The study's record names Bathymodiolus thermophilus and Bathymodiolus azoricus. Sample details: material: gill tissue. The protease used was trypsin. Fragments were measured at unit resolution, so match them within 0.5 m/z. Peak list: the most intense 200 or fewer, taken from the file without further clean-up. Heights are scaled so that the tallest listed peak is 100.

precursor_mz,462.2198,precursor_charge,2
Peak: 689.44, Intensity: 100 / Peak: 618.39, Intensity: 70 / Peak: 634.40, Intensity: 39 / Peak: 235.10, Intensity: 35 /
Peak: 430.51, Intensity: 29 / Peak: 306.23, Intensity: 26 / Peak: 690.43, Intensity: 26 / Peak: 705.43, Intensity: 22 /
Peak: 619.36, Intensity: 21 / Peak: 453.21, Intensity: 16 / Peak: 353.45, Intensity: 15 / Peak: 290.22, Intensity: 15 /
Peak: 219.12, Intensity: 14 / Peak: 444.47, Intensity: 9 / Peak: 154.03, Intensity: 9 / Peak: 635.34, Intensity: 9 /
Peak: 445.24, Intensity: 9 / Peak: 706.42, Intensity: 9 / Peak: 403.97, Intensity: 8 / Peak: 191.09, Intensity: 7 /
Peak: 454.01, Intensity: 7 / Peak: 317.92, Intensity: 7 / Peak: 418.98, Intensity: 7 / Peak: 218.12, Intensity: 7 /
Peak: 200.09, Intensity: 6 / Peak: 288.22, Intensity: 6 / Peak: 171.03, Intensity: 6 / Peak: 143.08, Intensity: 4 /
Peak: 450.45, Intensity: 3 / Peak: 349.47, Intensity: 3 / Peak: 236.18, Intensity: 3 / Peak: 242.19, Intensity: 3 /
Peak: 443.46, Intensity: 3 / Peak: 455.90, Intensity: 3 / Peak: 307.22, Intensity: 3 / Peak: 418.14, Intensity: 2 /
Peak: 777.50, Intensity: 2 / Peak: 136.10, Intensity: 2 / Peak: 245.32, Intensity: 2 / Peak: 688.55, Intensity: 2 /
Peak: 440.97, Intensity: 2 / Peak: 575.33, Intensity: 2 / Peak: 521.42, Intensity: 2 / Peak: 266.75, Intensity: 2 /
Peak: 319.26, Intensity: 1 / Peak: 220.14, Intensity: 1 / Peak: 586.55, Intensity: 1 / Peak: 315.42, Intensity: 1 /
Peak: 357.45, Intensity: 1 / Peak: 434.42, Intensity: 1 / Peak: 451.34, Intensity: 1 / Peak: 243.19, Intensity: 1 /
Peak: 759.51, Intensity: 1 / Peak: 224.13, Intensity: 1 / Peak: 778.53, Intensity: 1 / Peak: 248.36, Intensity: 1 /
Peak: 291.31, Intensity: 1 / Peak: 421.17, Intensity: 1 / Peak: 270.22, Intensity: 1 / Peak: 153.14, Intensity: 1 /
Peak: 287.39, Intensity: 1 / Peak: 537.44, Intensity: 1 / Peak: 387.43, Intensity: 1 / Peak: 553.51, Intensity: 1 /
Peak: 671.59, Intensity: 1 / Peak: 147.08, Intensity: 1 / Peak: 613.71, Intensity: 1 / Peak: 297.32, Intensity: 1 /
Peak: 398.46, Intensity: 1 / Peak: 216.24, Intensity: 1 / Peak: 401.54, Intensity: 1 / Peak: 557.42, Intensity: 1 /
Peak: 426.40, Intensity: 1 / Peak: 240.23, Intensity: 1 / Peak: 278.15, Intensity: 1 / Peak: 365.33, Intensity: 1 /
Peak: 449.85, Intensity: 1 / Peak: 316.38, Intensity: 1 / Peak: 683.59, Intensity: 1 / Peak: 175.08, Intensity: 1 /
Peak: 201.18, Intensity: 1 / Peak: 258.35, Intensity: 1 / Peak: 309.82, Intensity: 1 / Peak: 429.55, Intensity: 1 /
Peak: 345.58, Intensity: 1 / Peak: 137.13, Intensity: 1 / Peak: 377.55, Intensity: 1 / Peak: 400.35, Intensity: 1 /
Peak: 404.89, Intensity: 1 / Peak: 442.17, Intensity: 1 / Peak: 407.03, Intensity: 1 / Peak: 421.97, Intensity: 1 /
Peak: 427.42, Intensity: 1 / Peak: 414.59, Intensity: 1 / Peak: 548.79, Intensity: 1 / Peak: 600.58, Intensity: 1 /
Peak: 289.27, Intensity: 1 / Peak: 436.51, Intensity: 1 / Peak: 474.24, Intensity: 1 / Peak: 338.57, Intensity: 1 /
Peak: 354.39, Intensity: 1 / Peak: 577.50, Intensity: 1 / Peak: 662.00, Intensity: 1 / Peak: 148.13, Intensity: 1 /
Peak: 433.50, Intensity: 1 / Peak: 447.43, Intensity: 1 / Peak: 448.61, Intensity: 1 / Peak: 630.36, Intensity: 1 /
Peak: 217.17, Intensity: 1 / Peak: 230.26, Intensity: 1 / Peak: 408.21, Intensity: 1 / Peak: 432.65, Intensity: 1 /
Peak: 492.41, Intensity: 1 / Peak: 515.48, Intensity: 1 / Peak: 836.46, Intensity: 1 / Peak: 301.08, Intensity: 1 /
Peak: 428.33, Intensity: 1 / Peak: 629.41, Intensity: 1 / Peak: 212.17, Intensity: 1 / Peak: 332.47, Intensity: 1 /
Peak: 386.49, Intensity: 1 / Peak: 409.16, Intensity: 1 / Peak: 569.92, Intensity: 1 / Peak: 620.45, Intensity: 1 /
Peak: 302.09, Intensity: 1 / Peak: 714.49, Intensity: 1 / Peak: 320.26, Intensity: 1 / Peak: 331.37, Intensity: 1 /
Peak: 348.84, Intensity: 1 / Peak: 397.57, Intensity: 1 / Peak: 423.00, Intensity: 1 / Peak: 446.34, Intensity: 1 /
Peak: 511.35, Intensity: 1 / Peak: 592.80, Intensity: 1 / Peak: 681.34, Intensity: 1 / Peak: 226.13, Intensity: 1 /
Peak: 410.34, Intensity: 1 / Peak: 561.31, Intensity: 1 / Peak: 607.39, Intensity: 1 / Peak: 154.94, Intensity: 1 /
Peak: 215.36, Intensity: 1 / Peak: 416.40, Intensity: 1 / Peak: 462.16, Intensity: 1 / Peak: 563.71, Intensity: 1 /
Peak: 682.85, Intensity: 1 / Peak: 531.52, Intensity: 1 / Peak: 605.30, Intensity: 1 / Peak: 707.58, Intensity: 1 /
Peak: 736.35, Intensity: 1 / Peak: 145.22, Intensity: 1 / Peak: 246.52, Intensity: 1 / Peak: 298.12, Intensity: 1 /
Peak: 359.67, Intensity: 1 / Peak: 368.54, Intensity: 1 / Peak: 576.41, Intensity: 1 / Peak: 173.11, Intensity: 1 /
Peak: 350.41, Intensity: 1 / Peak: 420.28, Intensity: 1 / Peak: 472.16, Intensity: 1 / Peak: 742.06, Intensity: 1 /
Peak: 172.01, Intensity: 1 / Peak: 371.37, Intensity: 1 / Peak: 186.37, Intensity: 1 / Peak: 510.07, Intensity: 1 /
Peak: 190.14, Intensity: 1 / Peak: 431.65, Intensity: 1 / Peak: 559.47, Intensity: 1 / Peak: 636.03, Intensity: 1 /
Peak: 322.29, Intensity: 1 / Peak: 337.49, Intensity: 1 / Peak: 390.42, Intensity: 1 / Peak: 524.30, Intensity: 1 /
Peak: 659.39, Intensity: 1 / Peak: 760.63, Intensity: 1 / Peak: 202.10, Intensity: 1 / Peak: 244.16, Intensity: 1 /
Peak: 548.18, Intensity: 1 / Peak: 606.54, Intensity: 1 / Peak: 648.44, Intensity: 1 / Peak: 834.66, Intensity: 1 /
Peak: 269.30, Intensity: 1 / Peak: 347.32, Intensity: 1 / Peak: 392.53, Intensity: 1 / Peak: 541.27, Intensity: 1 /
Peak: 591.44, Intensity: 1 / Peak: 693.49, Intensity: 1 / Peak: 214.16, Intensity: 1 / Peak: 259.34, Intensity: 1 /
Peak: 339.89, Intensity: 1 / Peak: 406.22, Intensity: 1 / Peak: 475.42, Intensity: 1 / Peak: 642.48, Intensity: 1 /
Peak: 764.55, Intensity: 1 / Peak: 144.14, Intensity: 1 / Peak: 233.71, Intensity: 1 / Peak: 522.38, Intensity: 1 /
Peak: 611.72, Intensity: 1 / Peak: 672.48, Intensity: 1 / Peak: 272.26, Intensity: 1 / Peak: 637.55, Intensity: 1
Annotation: [(235.10, "b2"), (288.22, "b3-H2O"), (306.23, "b3"), (418.98, "y8(2+)"), (453.21, "precursor-H2O(2+)"), (575.33, "b6"), (576.41, "b6 iso1"), (618.39, "y6"), (619.36, "y6 iso1"), (689.44, "y7"), (690.43, "y7 iso1"), (777.50, "b8"), (778.53, "b8 iso1")]
Top candidate: SM[Oxidation]APATMAK
Probability: 0.85
Other contenders: SMAPATM[Oxidation]AK [0.10]
Positional isomers that this scan does not fully resolve.
PTMs: oxidation on M2; Molecular formula: C37H66N10O13S2; Calculated mass: 922.4252 Da; Precursor error: -0.2 ppm; Intensity explained: 47%; Bond coverage: 5 of 8; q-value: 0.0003; Measured neutral mass: 922.425 Da